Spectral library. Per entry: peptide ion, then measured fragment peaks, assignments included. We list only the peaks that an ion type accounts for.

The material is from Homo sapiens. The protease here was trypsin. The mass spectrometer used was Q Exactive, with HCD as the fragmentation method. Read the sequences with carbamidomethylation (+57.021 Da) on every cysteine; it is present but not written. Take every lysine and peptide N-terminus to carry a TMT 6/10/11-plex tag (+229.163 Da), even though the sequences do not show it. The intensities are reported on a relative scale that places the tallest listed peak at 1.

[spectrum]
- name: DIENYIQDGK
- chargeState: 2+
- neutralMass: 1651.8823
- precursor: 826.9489
mass/charge;I;Annotation
136.08;0.09;imm(Y)
230.17;1.00;intact tag
244.09;0.05;int(EN)
345.20;0.59;b1
376.28;0.22;y1
430.29;0.18;a2
433.30;0.77;y2
458.28;0.15;b2
548.32;0.21;y3
559.33;0.09;a3
587.32;0.28;b3
676.38;0.22;y4
701.37;0.36;b4
789.47;0.09;y5
836.43;0.25;a5
864.43;0.32;b5
952.53;0.06;y6
977.51;0.16;b6
1066.58;0.08;y7
1220.60;0.14;b8
1308.71;0.06;y9
Match probability: 99%

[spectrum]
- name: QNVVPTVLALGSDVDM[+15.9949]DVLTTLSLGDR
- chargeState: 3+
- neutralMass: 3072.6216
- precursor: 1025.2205
mass/charge;I;Annotation
175.12;0.10;y1
181.10;0.13;int(PT-H2O)
199.11;0.04;int(PT)
230.17;0.06;intact tag
280.17;0.12;int(VPT-H2O)
298.18;0.08;int(VPT)
358.23;0.06;b1
411.26;0.06;int(PTVL)
472.27;0.12;b2
543.35;0.12;a3
547.28;0.06;y5
571.34;0.41;b3
642.41;0.04;a4
660.37;0.05;y6
670.41;1.00;b4
761.42;0.05;y7
850.50;0.16;b6-H2O
862.46;0.12;y8
868.51;0.15;b6
967.58;0.23;b7
975.55;0.26;y9
1074.61;0.10;y10
1080.66;0.08;b8
1151.70;0.08;b9
1172.62;0.04;y11-NH3
1272.68;0.04;y12-CH4SO
1387.70;0.08;y13-CH4SO
1486.78;0.05;y14-CH4SO
1745.85;0.11;y17-CH4SO
Match probability: 90%